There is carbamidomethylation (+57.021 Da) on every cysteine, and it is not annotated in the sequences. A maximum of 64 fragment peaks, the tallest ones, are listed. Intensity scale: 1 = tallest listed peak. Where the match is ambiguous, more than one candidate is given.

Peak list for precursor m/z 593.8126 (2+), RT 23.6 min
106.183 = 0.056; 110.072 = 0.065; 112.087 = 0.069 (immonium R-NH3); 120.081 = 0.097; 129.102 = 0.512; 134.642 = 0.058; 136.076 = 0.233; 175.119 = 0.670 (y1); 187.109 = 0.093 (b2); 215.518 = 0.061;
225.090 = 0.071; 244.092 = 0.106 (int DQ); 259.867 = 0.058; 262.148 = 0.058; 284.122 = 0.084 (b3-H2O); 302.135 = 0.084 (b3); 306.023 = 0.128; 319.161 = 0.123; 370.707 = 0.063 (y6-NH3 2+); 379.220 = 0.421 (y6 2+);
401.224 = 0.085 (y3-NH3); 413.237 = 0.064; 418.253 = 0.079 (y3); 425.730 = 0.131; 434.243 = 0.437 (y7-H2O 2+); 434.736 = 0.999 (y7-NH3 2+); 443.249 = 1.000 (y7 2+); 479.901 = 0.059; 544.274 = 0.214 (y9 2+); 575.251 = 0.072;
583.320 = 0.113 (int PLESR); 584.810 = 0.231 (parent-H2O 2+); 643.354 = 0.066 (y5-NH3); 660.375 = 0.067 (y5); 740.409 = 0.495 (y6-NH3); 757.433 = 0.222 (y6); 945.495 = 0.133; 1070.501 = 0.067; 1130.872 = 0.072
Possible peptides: {"VSDQPLESRR": "99%"}
Modified residues: none
Molecular formula: C48H83N17O18
Theoretical neutral mass: 1185.6102 Da
Error: +0.4 ppm
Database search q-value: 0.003
Taxon: Homo sapiens
Observed mass: 1185.611 Da
Stretches of unproven order: L6-E7, S8-R9

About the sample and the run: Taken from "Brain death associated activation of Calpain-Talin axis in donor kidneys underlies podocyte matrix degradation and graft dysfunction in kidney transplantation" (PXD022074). The analysed material came from Homo sapiens. Recorded for this sample: run type: fraction series; material: kidney cortex biopsy, pooled; fraction: gel slice 13. Enzyme used for proteolysis: trypsin. The instrument was Q Exactive HF.